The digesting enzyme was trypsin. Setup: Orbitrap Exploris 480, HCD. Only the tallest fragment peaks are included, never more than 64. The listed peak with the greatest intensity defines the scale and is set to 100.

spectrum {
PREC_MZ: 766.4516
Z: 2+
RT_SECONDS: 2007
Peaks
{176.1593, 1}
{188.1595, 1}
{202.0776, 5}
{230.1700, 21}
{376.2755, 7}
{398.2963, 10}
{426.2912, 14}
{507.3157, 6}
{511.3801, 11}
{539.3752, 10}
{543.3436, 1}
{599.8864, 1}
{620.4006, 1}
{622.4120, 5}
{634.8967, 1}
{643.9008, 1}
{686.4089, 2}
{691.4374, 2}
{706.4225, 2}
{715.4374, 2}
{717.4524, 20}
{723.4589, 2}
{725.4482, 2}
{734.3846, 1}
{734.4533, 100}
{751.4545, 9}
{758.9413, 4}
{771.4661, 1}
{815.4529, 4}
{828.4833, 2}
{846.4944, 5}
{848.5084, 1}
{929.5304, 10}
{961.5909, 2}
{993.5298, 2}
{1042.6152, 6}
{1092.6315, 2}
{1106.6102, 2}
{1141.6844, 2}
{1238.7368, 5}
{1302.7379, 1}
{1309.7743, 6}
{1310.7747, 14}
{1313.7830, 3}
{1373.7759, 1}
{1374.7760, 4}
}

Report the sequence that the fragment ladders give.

Precursor (2+) at m/z 766.4516: neutral mass 1530.889 Da.

Stepping through the y ions from the C-terminus, beginning from water plus a proton (19.018):
y1 376.2755: +357.2577 = K(+229.16)
y2 507.3157: +131.0402 = M
y3 620.4006: +113.0849 = L/I
y4 717.4524: +97.0518 = P
y5 846.4944: +129.0420 = E
y6 993.5298: +147.0354 = M(+15.99)
y7 1106.6102: +113.0804 = L/I
Remainder from the last y ion to MH+: 425.29 = tentatively P + V, after taking off the terminal +229.16, order unknown

Series: b; read from: N-terminus; start: a proton (1.007):
b2 426.2912: +425.2839 = tentatively P + V, after taking off the terminal +229.16, order unknown
b3 539.3752: +113.0840 = L/I
b4 686.4089: +147.0337 = M(+15.99)
b5 815.4529: +129.0440 = E

That gives [425.2839 Da]LM(ox)EPLMK(tmt); these steps do not settle the rest. Each L may be isoleucine.

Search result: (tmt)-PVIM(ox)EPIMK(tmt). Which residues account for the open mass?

(tmt)-PV weighs 425.284, for the gap of 425.2839.
Its calculated mass is 1530.892 Da, and the precursor gives 1530.889.

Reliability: 99%
Fragment ions:
* 230.17 = cleaved tag
* 376.28 = y1
* 398.30 = a2
* 426.29 = b2
* 507.32 = y2
* 511.38 = a3
* 539.38 = b3
* 620.40 = y3
* 622.41 = b4-CH4SO
* 686.41 = b4
* 717.45 = y4
* 734.45 = prec-CH4SO++
* 751.45 = b5-CH4SO
* 815.45 = b5
* 828.48 = y5-H2O
* 846.49 = y5
* 848.51 = b6-CH4SO
* 929.53 = y6-CH4SO
* 961.59 = b7-CH4SO
* 993.53 = y6
* 1042.62 = y7-CH4SO
* 1092.63 = b8-CH4SO
* 1106.61 = y7
* 1141.68 = y8-CH4SO